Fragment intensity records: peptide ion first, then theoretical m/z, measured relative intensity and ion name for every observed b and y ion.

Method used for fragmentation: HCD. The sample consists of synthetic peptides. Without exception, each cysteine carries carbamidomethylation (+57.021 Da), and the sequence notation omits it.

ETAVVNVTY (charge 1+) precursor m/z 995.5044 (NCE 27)
182.081 3 y1
231.098 3 b2
283.129 28 y2
302.135 46 b3
382.197 3 y3
401.203 100 b4
496.240 8 y4
500.271 41 b5
595.309 11 y5
614.314 73 b6
713.383 72 b7
814.430 16 b8

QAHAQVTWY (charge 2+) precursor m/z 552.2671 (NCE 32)
182.081 100 y1
200.103 7 b2
268.632 5 b5++
337.162 43 b3
368.160 38 y2
368.690 4 b7++
408.199 34 b4
536.258 63 b5
635.326 67 b6
736.374 76 b7
904.431 15 y7
922.453 10 b8

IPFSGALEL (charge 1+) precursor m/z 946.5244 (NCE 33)
211.144 35 b2
358.213 15 b3
445.245 16 b4
502.266 9 b5
573.303 100 b6
686.387 20 b7
815.430 25 b8
833.440 30 y8

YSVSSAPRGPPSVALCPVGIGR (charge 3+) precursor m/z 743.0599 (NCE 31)
175.119 9 y1
232.140 6 y2
251.103 26 b2
299.687 13 y6++
345.224 1 y3
350.171 2 b3
379.703 12 y7++
402.246 12 y4
437.203 4 b4
501.314 6 y5
593.796 3 b12++
598.367 88 y6
643.330 4 b13++
661.866 2 y13++
678.849 6 b14++
735.391 3 b15++
758.398 41 y7
768.427 3 y15++
816.954 36 y16++
852.472 20 y17++
871.482 22 y8
895.988 40 y18++
905.448 2 b9
939.504 100 y19++
942.519 16 y9
989.039 45 y20++
1032.555 26 y21++
1041.587 3 y10
1099.553 1 b11
1128.619 2 y11
1186.585 4 b12
1225.672 2 y12
1285.654 5 b13
1356.691 9 b14
1379.746 2 y14
1469.775 6 b15
1629.805 2 b16

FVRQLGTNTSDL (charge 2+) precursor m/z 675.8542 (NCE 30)
132.102 28 y1
247.129 64 y2
334.161 19 y3
403.245 21 b3
435.209 16 y4
458.754 12 b8++
509.277 46 b9++
531.304 24 b4
552.786 5 y10++
610.307 12 b11++
644.388 100 b5
701.409 40 b6
802.457 63 b7
916.500 74 b8
1017.548 42 b9
1104.580 63 b10
1219.607 36 b11

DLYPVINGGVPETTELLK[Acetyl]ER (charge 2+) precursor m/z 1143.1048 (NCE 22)
175.119 3 y1
229.118 2 b2
392.182 4 b3
474.267 8 y3
489.234 2 b4
588.303 10 b5
701.387 18 b6
815.430 7 b7
849.457 4 y15++
929.473 8 b9
947.518 100 y17++
1028.541 35 b10
1029.049 20 y18++
1257.668 99 y10
1356.737 3 y11
1470.780 14 y13
1584.823 22 y14
1697.907 7 y15

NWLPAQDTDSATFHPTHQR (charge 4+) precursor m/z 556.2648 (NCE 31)
175.119 9 y1
301.130 49 b2
303.178 4 y2
319.672 6 y5++
388.202 16 y6++
414.214 60 b3
440.236 7 y3
461.736 6 y7++
511.266 14 b4
512.260 21 y8++
541.284 7 y4
547.778 18 y9++
582.303 15 b5
591.294 42 y10++
603.615 10 y16+++
638.337 100 y5
641.310 5 y17+++
648.808 47 y11++
699.331 22 y12++
710.362 2 b6
756.845 29 y13++
775.396 24 y6
820.874 4 y14++
825.389 1 b7
856.393 5 y15++
904.919 2 y16++
922.464 7 y7
1023.512 6 y8
1094.549 2 y9
1181.581 1 y10

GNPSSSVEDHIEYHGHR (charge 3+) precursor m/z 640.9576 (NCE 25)
172.072 24 b2
524.757 6 y8++
582.271 6 y9++
629.289 9 b7
646.792 9 y10++
696.326 9 y11++
739.842 21 y12++
783.358 41 y13++
798.364 6 y6
826.874 32 y14++
875.401 100 y15++

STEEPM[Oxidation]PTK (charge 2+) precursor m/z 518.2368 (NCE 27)
147.113 34 y1
189.087 44 b2
295.154 11 y5++
318.130 9 b3
345.213 33 y3
447.172 13 b4
474.721 9 y8++
589.301 100 y5
691.260 8 b6
718.344 41 y6
847.387 85 y7

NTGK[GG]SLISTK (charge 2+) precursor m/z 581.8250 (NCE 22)
147.113 12 y1
216.098 52 b2
335.193 63 y3
448.277 11 y4
474.280 48 y8++
515.257 21 b4
524.803 100 y9++
561.361 10 y5
648.393 43 y6
715.373 8 b6
828.457 48 b7
890.531 8 y7
915.489 12 b8
947.552 99 y8
1016.537 11 b9

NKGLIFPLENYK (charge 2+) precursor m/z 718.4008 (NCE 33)
147.113 14 y1
243.145 52 b2
300.167 38 b3
310.176 17 y2
385.732 2 b7++
413.251 44 b4
424.219 36 y3
526.335 22 b5
553.262 22 y4
661.379 13 y11++
673.403 12 b6
763.398 100 y6
770.456 3 b7
883.540 2 b8
910.467 70 y7
1012.583 3 b9
1023.551 35 y8
1126.625 3 b10
1136.635 13 y9
1193.656 48 y10

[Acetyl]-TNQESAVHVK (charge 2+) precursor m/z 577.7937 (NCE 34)
147.113 46 y1
246.181 34 y2
258.108 21 b2
383.240 65 y3
386.167 18 b3
482.309 24 y4
506.265 14 y9++
515.210 17 b4
553.346 25 y5
640.378 100 y6
769.420 84 y7
897.479 21 y8
909.406 6 b8
1011.522 11 y9